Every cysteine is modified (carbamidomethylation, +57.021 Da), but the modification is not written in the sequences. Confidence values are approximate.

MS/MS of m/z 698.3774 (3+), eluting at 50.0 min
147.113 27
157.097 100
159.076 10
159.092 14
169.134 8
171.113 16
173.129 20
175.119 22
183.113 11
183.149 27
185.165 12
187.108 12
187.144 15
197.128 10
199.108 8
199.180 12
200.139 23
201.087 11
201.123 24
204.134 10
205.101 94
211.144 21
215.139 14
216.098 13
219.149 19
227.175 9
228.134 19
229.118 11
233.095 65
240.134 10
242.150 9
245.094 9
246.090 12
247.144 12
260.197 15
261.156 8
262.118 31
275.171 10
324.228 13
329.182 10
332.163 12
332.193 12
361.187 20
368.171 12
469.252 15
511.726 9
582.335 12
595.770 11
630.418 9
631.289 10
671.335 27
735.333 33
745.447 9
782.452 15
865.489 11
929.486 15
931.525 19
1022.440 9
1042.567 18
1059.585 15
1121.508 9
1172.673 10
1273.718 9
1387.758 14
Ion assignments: y1 (147.113), imm(W) (159.092), y3²⁺ (187.144), a2 (205.101), b2 (233.095), y2 (260.197), INT internal (329.182), b3 (332.163), VFN internal (361.187), y5 (630.418), y6 (745.447), y7 (931.525), y8 (1059.585), y9 (1172.673), y10 (1273.718), y11 (1387.758)
ID: TMVFNINTLQWDEKLLK
Match confidence: firm, 99%
PTMs: none
Chemical formula: C96H153N23O27S
Error: +3.7 ppm
Share of listed intensity explained: 32%
Cleavages seen: 12 of 16
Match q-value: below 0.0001
From protein: Glycerol kinase (glpK, B6ER09)
Neutral mass: 2092.110 Da

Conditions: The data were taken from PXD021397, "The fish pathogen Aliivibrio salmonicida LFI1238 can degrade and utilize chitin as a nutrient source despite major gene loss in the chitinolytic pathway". The sample derives from Aliivibrio salmonicida LFI1238. The study tests whether the fish pathogen Aliivibrio salmonicida LFI1238 can degrade and use chitin despite gene decay in its chitinolytic pathway. Proteomics was done on cultures grown on beta-chitin as the sole carbon source, split into supernatant, cell pellet and substrate-bound fractions, to detect the chitinase and lytic polysaccharide monooxygenases. Experimental condition: strain: LFI1238; medium: minimal medium with 1% beta-chitin as sole carbon source; time: mid-exponential phase. Enzymatic digestion was performed using trypsin. Fragmentation: HCD; instrument: Q Exactive.